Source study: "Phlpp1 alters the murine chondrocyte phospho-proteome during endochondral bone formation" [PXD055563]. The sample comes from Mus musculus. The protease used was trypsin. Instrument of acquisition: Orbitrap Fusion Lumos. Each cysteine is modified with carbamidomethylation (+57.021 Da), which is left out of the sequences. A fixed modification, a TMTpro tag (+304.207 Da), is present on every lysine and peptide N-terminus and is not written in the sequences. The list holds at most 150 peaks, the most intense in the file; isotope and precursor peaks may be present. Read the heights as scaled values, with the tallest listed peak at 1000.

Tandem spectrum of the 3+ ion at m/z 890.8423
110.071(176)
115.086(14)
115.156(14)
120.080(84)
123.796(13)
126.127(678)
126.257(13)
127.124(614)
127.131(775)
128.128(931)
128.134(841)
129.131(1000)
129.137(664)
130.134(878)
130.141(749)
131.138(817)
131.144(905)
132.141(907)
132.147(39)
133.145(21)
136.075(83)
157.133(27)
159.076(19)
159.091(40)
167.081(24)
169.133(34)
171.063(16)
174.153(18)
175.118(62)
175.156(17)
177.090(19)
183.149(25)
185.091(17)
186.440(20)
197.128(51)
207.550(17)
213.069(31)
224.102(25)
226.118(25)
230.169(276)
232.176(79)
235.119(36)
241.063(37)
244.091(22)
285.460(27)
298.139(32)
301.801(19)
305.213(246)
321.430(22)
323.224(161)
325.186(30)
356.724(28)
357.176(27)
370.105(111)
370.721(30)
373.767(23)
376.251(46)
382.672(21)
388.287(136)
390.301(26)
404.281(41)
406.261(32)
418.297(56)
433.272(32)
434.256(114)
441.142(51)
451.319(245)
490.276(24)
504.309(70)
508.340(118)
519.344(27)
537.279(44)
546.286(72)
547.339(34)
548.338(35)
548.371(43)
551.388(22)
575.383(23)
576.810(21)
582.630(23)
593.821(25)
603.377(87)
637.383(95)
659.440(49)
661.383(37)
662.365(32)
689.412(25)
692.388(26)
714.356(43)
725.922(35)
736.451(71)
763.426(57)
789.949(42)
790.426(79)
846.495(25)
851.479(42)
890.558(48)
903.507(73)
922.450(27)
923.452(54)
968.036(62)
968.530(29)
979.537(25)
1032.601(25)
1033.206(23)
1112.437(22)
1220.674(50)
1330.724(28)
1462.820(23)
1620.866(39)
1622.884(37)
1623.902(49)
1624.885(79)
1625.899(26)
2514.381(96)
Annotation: 126.127 tag reporter, 127.124 tag reporter, 127.131 tag reporter, 128.128 tag reporter, 128.134 tag reporter, 129.131 tag reporter, 129.137 tag reporter, 130.134 tag reporter, 130.141 tag reporter, 131.138 tag reporter, 131.144 tag reporter, 132.141 tag reporter, 132.147 tag reporter, 133.145 tag reporter, 305.213 tag ion, 357.176 internal-LNE, 406.261 a1, 434.256 b1, 451.319 y1, 490.276 y6++, 508.340 y2, 519.344 a2, 547.339 b2, 637.383 y3, 661.383 b3, 725.922 b7++, 736.451 y4, 789.949 b8++, 790.426 b4, 846.495 b9++, 851.479 y5, 903.507 b5, 968.036 b11++, 968.530 b11++ 13C, 979.537 y6, 1220.674 y8
Proposed sequence: ELNELKDQIQDVEGK
ID confidence: 99%
PTMs: only the fixed ones | Chemical formula: C98[13C]21H199N23[15N]6O38 | Calculated mass: 2669.5057 Da | Explained intensity: 76% | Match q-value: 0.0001